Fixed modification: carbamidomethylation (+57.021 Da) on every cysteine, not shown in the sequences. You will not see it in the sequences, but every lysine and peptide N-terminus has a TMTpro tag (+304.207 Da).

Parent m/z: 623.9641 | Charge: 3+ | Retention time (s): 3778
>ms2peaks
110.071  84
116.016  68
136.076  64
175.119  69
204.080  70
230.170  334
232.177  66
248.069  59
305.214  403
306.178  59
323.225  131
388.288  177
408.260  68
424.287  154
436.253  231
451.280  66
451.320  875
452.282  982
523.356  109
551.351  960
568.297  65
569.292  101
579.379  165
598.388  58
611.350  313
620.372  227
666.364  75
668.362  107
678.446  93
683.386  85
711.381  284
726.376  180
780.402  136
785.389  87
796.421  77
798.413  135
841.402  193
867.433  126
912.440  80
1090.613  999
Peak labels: b1 at 452.28, b2 at 551.35, y1 at 451.32, intact tag at 305.21, y2 at 611.35, b3 at 711.38, y4 at 841.40, y3 at 726.38, a1 at 424.29, b4-18 at 780.40, b4 at 798.41, a2 at 523.36, a3 at 683.39, y5 at 912.44, int(CS) at 248.07, y2(2+) at 306.18
Candidate: FVCSCADDCK
Estimated confidence: confident, 99%
Lower-ranked matches: nothing close
Precursor error: -0.6 ppm
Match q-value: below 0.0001
Protein: Ectonucleotide pyrophosphatase/phosphodiesterase family member 1 (Enpp1, P06802)
Protein's organism: Mus musculus
Stretches of unproven order: none

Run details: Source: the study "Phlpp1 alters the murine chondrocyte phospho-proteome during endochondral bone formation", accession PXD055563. This one is from Mus musculus. Conditions of this sample: material: chondrocytes; extract: total protein (unenriched); fraction: 06. Digestion enzyme: trypsin. Instrument | Orbitrap Fusion Lumos.